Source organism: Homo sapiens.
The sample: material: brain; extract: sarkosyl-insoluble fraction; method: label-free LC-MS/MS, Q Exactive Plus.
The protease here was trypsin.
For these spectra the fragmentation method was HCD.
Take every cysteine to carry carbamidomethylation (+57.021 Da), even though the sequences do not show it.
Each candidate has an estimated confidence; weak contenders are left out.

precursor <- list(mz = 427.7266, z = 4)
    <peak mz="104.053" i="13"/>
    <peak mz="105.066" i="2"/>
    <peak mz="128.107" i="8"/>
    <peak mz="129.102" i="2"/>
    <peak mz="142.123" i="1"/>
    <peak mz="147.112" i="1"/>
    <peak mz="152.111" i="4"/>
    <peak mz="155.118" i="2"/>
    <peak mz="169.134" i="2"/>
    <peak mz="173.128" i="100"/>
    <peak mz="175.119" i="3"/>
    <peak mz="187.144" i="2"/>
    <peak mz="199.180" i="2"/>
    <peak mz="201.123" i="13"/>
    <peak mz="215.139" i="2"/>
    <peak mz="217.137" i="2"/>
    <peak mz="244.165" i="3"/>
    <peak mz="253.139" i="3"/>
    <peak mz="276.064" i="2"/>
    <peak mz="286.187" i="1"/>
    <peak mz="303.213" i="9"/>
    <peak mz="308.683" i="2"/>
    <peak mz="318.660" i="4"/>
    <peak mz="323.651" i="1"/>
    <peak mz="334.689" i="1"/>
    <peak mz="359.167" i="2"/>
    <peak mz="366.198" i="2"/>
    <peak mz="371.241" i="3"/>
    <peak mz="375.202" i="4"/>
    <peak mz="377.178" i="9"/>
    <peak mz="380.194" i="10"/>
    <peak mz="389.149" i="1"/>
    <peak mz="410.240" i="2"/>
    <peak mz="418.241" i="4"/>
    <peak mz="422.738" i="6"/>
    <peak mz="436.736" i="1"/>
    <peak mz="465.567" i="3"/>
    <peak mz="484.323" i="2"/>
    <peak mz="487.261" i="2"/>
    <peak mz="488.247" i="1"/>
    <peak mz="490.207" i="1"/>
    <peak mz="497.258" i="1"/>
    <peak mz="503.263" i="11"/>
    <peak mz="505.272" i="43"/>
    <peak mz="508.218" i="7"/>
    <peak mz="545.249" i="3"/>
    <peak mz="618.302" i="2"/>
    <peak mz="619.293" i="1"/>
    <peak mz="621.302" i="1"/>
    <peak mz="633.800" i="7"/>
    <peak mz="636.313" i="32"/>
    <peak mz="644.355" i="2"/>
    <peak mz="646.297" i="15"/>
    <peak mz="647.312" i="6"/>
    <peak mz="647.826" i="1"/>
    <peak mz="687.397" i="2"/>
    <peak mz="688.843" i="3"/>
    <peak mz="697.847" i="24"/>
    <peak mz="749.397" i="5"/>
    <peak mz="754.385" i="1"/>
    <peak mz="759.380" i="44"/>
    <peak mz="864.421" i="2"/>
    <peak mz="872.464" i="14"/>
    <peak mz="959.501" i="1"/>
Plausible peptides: {"SIITRICDLMSDRK": "almost certain"}
Elemental formula: C70H126N22O23S2
Calculated monoisotopic mass: 1706.8808 Da
Bonds covered: 9 of 13
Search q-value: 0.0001
Protein: Glutamate receptor ionotropic, NMDA 2B (GRIN2B, Q13224)
Protein positions: 80-93
Taxon: Homo sapiens
Precursor neutral mass: 1706.877 Da
Explained peaks: 104.053 [imm(M)] | 129.102 [y1-H2O] | 147.112 [y1] | 152.111 [y2++] | 173.128 [a2] | 187.144 [internal IT-CO] | 201.123 [b2] | 215.139 [internal IT] | 253.139 [y4++] | 276.064 [internal CD] | 303.213 [y2] | 318.660 [y5++] | 359.167 [internal SDR] | 366.198 [y6-H2O++] | 371.241 [internal ITR] | 375.202 [y6++] | 389.149 [internal ICD] | 418.241 [y3] | 422.738 [b7++] | 465.567 [y11+++] | 484.323 [internal IITR] | 487.261 [y4-H2O] | 488.247 [y4-NH3] | 490.207 [internal MSDR] | 503.263 [y12+++] | 505.272 [y4] | 545.249 [internal RICD] | 618.302 [y5-H2O] | 636.313 [y5] | 688.843 [y11-H2O++] | 697.847 [y11++] | 749.397 [y6] | 754.385 [y12++] | 864.421 [y7] | 959.501 [b8]